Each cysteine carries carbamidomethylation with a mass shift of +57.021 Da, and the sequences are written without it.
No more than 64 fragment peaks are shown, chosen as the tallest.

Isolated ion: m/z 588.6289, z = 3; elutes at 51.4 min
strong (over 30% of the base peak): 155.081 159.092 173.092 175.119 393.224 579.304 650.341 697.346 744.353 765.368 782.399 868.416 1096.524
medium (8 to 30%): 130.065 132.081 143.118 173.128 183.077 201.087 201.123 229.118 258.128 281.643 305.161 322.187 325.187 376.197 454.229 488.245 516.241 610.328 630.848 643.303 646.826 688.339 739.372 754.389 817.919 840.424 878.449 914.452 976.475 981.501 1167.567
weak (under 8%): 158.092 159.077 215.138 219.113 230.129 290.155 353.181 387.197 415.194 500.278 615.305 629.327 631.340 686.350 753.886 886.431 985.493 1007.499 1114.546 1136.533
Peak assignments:
mz,ion
175.12,y1
322.19,y2
393.22,y3
579.30,y4
290.16,y4^2
650.34,y5
765.37,y6
878.45,y7
1007.50,y8
1136.53,y9
646.83,y10^2
697.35,y11^2
753.89,y12^2
782.40,y13^2
817.92,y14^2
201.09,b2
886.43,b8
1114.55,b10
158.09,y1-NH3
305.16,y2-NH3
376.20,y3-NH3
281.64,y4-NH3^2
688.34,y11-H2O^2
183.08,b2-H2O
353.18,b4-H2O
454.23,b5-H2O
610.33,b6-H2O
739.37,b7-H2O
868.42,b8-H2O
981.50,b9-H2O
1096.52,b10-H2O
1167.57,b11-H2O
173.09,a2
201.12,internal LD-CO
215.14,internal LT
219.11,internal AF
229.12,internal LD
387.20,internal TRE
415.19,internal REE
516.24,internal TREE
159.09,imm(W)
754.39,y12^2 isotope
Plausible peptides: {"EAGLTREELDAWAFR": "99%"}
Calculated mass: 1762.8638 Da | Mass error: +0.6 ppm | Explained intensity: 80% | Bond coverage: 14 of 14 | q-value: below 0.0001 | Protein's organism: Frankia alni | Order taken from the database: none

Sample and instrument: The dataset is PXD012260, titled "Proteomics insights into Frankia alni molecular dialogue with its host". The sample derives from Frankia alni ACN14a. Conditions of this sample: strain: ACN14a. Proteins were cut into peptides with trypsin. The instrument in this experiment was Q Exactive.